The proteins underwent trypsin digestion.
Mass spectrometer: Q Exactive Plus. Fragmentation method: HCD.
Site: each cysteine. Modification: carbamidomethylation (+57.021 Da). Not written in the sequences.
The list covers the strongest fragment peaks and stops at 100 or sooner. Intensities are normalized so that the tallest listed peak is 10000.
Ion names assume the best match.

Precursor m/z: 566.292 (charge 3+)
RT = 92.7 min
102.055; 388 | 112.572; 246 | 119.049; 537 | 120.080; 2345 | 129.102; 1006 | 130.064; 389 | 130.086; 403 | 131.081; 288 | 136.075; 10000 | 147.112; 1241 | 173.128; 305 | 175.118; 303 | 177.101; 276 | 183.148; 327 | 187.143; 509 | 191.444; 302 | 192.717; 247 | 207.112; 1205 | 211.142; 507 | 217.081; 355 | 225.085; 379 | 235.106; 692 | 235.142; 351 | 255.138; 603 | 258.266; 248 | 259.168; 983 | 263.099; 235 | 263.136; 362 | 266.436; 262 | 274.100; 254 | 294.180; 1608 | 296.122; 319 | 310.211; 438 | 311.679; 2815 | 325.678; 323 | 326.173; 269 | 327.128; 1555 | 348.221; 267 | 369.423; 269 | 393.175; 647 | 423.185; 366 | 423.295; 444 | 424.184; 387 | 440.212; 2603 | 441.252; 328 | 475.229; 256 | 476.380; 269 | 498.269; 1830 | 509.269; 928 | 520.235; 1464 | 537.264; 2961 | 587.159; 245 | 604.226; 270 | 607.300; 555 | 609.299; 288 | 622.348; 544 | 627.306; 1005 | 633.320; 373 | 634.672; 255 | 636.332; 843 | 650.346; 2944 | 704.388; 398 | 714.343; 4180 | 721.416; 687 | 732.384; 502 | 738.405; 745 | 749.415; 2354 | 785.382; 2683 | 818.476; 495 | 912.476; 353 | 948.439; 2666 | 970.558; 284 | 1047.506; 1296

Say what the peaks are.
mz,ion
102.055,imm E
120.080,imm F
129.102,y1-H2O
130.086,y1-NH3
136.075,imm Y
147.112,y1
183.148,a2
207.112,internal YA-CO
211.142,b2
217.081,internal SE
235.106,internal YA
235.142,internal VY-CO
263.136,internal VY
274.100,internal SEG
294.180,y2
310.211,internal PIV
326.173,b3
327.128,internal PDN
423.185,b4-NH3
440.212,b4
441.252,y3
498.269,y4
509.269,a5
520.235,b5-NH3
537.264,b5
609.299,y5-H2O
627.306,y5
633.320,b6-NH3
636.332,internal PDNPIV
650.346,b6
714.343,y6
721.416,a7
732.384,b7-NH3
749.415,b7
785.382,y7
912.476,b8
948.439,y8
1047.506,y9

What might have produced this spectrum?
LPDNPIVYASEGFFK
P(correct): 98%

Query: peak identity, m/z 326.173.
m/z 326.173, ion b3, the first 3 residues (LPD), charge 1+.

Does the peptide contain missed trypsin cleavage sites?
There are none.

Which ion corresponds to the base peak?
The peak at m/z 136.075 is assigned to imm Y, which represents the immonium ion of tyrosine.